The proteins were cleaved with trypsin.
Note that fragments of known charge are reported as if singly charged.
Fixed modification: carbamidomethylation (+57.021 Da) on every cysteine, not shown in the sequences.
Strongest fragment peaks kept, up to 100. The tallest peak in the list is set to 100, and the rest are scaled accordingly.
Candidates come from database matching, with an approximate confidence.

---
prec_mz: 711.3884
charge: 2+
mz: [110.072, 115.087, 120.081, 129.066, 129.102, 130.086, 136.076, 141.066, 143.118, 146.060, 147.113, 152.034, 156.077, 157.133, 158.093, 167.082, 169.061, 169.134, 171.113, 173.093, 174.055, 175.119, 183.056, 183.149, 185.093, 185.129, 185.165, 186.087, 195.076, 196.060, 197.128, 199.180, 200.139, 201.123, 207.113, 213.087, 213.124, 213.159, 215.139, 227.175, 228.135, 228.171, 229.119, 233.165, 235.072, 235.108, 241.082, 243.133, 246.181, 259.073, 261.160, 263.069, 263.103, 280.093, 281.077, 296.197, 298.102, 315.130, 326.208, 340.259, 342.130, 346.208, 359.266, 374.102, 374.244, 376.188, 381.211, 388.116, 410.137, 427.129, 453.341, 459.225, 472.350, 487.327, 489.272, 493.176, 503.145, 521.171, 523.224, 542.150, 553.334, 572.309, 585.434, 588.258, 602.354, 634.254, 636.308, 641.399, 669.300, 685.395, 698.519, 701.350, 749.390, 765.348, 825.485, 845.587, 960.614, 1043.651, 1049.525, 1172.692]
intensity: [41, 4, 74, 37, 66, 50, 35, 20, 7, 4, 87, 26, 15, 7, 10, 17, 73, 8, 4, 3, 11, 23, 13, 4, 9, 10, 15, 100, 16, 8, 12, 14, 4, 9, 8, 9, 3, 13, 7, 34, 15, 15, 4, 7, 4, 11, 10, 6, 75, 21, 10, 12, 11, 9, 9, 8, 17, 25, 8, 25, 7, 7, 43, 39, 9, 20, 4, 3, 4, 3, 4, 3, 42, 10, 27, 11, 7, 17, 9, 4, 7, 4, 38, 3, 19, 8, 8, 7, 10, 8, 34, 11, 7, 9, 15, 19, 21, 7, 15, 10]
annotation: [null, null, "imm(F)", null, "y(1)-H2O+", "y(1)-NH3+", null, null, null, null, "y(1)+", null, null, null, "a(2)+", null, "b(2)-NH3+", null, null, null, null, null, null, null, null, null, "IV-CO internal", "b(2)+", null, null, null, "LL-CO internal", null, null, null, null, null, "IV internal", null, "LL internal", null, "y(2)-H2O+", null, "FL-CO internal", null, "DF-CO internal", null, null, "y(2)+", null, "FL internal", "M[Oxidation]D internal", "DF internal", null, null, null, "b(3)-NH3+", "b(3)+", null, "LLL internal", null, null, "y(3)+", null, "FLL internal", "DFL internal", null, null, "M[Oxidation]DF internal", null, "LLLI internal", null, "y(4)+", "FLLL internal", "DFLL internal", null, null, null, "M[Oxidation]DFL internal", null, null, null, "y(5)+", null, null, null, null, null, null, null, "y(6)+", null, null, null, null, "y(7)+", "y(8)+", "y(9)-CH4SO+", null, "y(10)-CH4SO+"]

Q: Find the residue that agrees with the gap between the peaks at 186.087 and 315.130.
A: The separation is 129.043, consistent with glutamate (E) at residue mass 129.043.

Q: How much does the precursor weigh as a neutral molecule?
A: 1420.762 Da = 2 × (m/z − 1.00728).

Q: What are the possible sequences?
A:
1) GQEM[Oxidation]DFLLLIVK [near certain]